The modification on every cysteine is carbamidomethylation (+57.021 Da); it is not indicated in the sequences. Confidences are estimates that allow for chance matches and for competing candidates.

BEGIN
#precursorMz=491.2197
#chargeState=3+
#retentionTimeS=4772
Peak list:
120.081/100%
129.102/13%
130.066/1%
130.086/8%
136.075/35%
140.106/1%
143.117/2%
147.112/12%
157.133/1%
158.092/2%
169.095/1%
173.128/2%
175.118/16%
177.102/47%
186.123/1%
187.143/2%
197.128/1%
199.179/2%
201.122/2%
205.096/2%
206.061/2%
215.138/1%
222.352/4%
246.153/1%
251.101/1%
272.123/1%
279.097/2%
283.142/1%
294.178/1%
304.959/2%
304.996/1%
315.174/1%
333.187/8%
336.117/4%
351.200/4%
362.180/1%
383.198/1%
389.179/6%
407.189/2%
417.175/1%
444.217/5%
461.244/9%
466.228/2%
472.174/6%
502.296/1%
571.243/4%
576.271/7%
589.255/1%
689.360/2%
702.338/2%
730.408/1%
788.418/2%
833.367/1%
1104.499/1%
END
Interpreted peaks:
* 120.08 = F immonium
* 129.10 = y1-H2O
* 130.09 = y1-NH3
* 136.08 = Y immonium
* 147.11 = y1
* 177.10 = a2
* 205.10 = b2
* 251.10 = YD-CO internal
* 272.12 = DGV internal
* 279.10 = YD internal
* 294.18 = y2
* 336.12 = YDG internal
* 351.20 = y3
* 472.17 = y4-H2O
* 571.24 = y5-H2O
* 589.26 = y5
* 702.34 = y6
* 833.37 = y7
* 1104.50 = y10
Likeliest peptide: GFYDGVMLVDGFK and an aluminium ion in place of three protons (+23.958 Da), position not fixed by the fragments 0.90
Protein match: Leucine--tRNA ligase, cytoplasmic (Lars1, Q8BMJ2); Taxon: Mus musculus

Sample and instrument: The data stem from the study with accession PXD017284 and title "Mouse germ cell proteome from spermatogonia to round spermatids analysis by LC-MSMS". Sample: Mus musculus. Conditions of this sample: material: male germ cells; fraction: fraction 3. Proteolysis: trypsin. MS2 spectra: HCD, acquired on Q Exactive HF.